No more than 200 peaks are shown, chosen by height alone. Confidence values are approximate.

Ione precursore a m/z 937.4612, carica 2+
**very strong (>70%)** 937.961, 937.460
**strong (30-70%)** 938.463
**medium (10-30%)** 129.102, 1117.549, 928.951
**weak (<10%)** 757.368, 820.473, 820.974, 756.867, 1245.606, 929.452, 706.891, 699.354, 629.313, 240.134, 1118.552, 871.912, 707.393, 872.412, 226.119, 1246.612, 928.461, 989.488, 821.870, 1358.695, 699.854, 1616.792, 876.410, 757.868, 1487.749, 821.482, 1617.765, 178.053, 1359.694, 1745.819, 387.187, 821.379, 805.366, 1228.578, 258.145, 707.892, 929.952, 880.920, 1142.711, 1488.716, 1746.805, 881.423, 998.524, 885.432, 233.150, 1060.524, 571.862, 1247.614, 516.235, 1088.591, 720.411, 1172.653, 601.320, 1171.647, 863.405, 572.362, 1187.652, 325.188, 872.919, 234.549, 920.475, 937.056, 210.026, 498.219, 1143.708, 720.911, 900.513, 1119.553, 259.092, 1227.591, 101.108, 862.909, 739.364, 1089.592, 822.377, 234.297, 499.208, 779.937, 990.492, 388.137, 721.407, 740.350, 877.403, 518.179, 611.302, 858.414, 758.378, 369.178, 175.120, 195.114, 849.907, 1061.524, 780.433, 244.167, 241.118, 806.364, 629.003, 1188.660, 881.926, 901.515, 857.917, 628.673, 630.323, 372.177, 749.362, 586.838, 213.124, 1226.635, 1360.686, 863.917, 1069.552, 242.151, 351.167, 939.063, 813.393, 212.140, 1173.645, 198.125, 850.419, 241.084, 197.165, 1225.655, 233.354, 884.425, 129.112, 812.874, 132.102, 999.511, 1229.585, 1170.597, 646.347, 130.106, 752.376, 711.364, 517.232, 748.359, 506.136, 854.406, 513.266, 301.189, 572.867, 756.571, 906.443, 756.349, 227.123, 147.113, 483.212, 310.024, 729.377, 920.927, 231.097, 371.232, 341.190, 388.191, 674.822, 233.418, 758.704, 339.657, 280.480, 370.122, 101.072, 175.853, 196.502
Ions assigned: 132.102 is y1; 233.150 is y2; 805.366 is y7; 876.410 is y8; 989.488 is y9; 1060.524 is y10; 1117.549 is y11; 1245.606 is y12; 1358.695 is y13; 1616.792 is y15; 1745.819 is y16; 258.145 is b2; 387.187 is b3; 516.235 is b4; 629.313 is b5; 757.368 is b6; 885.432 is b8; 998.524 is b9; 1069.552 is b10; 1225.655 is b11; 699.354 is b13^2; 756.867 is b14^2; 871.912 is b16^2; 1227.591 is y12-18; 1228.578 is y12-17; 240.134 is b2-18; 241.118 is b2-17; 369.178 is b3-18; 498.219 is b4-18; 499.208 is b4-17; 611.302 is b5-18; 739.364 is b6-18; 740.350 is b6-17; 748.359 is b14-17^2; 812.874 is b15-17^2; 862.909 is b16-18^2; 863.405 is b16-17^2; 101.108 is a1; 601.320 is a5; 729.377 is a6; 928.461 is parent-18^2; 928.951 is parent-17^2; 937.460 is parent^2; 231.097 is int(ET); 241.084 is int(EE-18); 242.151 is int(LQ); 259.092 is int(EE); 370.122 is int(EEE-18); 372.177 is int(EEL); 388.137 is int(EEE); 101.072 is imm Q; 129.112 is imm R; 388.191 is b3 M+1; 699.854 is b13^2 M+1; 758.378 is b6 M+1; 806.364 is y7 M+1; 872.412 is b16^2 M+1; 872.919 is b16^2 M+2; 929.452 is parent-17^2 M+1; 929.952 is parent-17^2 M+2; 937.961 is parent^2 M+1; 938.463 is parent^2 M+2; 990.492 is y9 M+1; 1061.524 is y10 M+1; 1118.552 is y11 M+1; 1119.553 is y11 M+2; 1229.585 is y12-17 M+1; 1246.612 is y12 M+1; 1247.614 is y12 M+2; 1359.694 is y13 M+1; 1360.686 is y13 M+2
Possible identities:
1. KEEELQGALARGDDETL, probability 99%
PTMs: none; Molecular formula: C77H128N22O32; Theoretical neutral mass: 1872.9065 Da; Error: +0.7 ppm; Intensity explained: 76%; Bonds covered: 15 of 16; Protein: Myosin-10 (MYH10, P35580); Protein's organism: Homo sapiens; Residues whose order the peaks leave open: G12-D13

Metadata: The sample comes from Homo sapiens. Recorded for this sample: strain: HUVEC; material: endothelial cell lysate immunoprecipitate; method: nanoLC-MS/MS Q Exactive, label-free DDA. Method used for fragmentation: HCD.